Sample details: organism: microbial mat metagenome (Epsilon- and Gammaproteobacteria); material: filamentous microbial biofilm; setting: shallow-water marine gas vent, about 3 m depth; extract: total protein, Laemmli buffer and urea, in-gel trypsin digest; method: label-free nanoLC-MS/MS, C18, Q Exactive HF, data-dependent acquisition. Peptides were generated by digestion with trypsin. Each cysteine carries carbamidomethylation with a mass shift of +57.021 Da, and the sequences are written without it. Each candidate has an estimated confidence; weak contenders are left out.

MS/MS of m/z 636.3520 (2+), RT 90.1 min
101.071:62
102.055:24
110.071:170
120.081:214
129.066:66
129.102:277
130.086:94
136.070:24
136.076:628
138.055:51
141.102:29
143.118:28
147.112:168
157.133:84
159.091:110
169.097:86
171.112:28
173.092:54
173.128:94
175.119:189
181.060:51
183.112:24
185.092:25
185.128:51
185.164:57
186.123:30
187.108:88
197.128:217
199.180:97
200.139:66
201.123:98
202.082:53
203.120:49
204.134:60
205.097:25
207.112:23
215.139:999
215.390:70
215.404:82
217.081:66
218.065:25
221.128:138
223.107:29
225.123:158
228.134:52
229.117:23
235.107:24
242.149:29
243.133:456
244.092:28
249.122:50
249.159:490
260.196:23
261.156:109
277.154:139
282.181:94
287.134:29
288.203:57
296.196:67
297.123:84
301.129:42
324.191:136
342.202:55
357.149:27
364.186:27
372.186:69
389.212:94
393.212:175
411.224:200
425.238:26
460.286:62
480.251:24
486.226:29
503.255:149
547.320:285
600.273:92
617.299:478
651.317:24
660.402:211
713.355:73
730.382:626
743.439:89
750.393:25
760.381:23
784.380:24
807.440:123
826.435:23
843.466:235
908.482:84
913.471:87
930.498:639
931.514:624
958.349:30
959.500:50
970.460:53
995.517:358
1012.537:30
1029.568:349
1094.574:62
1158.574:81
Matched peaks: 147.11 [y1 +K], 204.13 [y2 +G], 261.16 [y3 +G], 389.21 [y4 +Q], 503.26 [y5 +N], 617.30 [y6 +N], 730.38 [y7 +L], 843.47 [y8 +L], 930.50 [y9 +S], 1029.57 [y10 +V], 243.13 [b2 +EI], 342.20 [b3 +V], 129.10 [y1-18], 130.09 [y1-17], 186.12 [y2-18], 187.11 [y2-17], 372.19 [y4-17], 486.23 [y5-17], 600.27 [y6-17], 713.36 [y7-17], 826.44 [y8-17], 913.47 [y9-17], 1012.54 [y10-17], 225.12 [b2-18], 324.19 [b3-18], 411.22 [b4-18], 102.06 [a1], 215.14 [a2], 173.13 [internal SL-28], 183.11 [internal SL-18], 200.14 [internal LN-28], 201.12 [internal SL], 228.13 [internal LN], 357.15 [internal NNQ], 101.07 [imm(Q)]
Top candidate: EIVSLLNNQGGK
Estimated confidence: very high
Monoisotopic mass: 1270.6881 Da
Precursor mass error: +1.0 ppm
Share of listed intensity explained: 49%
Bond coverage: 10 of 11